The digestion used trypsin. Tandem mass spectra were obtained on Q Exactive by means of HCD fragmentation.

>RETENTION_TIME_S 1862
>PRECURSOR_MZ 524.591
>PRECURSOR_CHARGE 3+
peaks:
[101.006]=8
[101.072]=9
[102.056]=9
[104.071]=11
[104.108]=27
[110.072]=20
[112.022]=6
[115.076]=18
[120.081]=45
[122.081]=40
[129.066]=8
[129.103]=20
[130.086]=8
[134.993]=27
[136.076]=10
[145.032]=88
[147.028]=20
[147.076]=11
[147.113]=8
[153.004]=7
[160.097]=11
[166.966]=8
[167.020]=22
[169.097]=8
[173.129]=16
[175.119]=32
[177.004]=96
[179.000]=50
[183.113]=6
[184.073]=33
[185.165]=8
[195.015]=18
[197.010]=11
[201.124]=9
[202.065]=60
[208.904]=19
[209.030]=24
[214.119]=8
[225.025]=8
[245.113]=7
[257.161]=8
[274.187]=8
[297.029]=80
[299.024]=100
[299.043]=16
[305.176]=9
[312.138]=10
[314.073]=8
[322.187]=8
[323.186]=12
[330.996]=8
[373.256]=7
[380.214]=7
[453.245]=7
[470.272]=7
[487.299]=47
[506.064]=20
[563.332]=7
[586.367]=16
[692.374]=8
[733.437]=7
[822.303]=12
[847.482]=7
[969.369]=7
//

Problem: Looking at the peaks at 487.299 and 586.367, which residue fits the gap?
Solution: The distance between the peaks is 99.068, which fits the residue mass of valine (V), 99.068.

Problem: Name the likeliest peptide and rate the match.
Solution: QNDEHTNFVNVVR
Match confidence: 99%

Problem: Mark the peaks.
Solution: a1 = 101.072; E immonium = 102.056; H immonium = 110.072; F immonium = 120.081; y1 = 175.119; y2-NH3 = 257.161; y2 = 274.187; y3 = 373.256; y4-NH3 = 470.272; y4 = 487.299; y5 = 586.367; y6 = 733.437; b7-NH3 = 822.303; y7 = 847.482; b8-NH3 = 969.369

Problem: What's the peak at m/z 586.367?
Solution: m/z 586.367: y5, the last 5 residues (VNVVR), charge 1+.

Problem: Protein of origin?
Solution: Actin-interacting protein 1 (BOX15_Mlig006413g1, A0A267GUK4), residues 184 to 196 (other genes whose proteins hold it: 2).

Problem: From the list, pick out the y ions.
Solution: y1, y2, y3, y4, y5, y6 and y7.